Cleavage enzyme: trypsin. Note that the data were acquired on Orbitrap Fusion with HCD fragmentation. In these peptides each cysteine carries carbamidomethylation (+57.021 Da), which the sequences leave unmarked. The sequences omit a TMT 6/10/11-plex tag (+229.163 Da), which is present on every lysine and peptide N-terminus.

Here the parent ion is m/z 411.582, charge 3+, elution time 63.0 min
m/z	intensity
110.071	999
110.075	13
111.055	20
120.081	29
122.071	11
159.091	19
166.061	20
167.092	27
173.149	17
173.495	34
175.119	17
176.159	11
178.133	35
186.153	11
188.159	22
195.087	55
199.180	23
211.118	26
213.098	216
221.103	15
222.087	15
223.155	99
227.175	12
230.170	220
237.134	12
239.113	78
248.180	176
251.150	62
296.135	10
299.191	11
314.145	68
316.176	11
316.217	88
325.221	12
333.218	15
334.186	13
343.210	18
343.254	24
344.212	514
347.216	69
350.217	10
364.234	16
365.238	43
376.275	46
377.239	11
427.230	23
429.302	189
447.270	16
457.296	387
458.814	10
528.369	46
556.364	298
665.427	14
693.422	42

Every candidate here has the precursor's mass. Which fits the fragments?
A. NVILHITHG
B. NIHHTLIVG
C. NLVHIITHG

C fits best.

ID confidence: high, 99%
Interpreted peaks:
m/z 213.10: y2
m/z 314.15: y3
m/z 427.23: y4
m/z 344.21: b1
m/z 457.30: b2
m/z 556.36: b3
m/z 693.42: b4
m/z 347.22: b4^2
m/z 195.09: y2-H2O
m/z 296.14: y3-H2O
m/z 316.22: a1
m/z 429.30: a2
m/z 528.37: a3
m/z 665.43: a4
m/z 199.18: int II-CO
m/z 211.12: int TH-CO
m/z 221.10: int TH-H2O
m/z 223.16: int HI-CO
m/z 227.18: int II
m/z 237.13: int VH
m/z 239.11: int TH
m/z 251.15: int HI
m/z 350.22: int LVH
m/z 364.23: int HII
m/z 110.07: Imm-H
m/z 230.17: cleaved tag